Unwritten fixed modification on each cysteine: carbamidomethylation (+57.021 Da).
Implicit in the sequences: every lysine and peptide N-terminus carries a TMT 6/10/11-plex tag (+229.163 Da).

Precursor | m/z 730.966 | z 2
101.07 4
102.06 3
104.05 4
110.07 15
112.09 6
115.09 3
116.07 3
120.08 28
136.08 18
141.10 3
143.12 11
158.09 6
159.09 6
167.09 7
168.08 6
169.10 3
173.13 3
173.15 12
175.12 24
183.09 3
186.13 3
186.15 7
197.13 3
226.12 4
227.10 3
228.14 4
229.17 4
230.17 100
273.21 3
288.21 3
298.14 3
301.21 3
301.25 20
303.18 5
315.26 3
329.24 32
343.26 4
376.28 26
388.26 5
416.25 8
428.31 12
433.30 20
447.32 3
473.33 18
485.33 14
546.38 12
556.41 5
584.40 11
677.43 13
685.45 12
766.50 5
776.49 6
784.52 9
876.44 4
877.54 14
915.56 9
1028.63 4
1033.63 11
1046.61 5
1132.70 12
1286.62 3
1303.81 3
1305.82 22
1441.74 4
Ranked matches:
- VVGVTVMIGK 99%
Formula: C61[13C]8H123N13[15N]2O16S; Monoisotopic mass: 1459.9202 Da; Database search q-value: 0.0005; Measured neutral mass: 1459.917 Da; Stretches of unproven order: none
Ions assigned: 230.17 -> whole tag, 329.24 -> b1, 376.28 -> y1, 301.25 -> a1, 433.30 -> y2, 877.54 -> y6, 485.33 -> b3, 677.43 -> y4, 546.38 -> y3, 1132.70 -> y9, 685.45 -> b5, 428.31 -> b2, 584.40 -> b4, 1033.63 -> y8, 784.52 -> b6, 915.56 -> b7, 776.49 -> y5, 556.41 -> a4, 766.50 -> b6-H2O, 104.05 -> Imm-M

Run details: Organism(s): Cupriavidus necator H16. Sample details: strain: H16; material: cells. Proteolysis was carried out with trypsin. The peptides were measured on Q Exactive. Charge deconvolution was applied to those fragments whose charge was readable.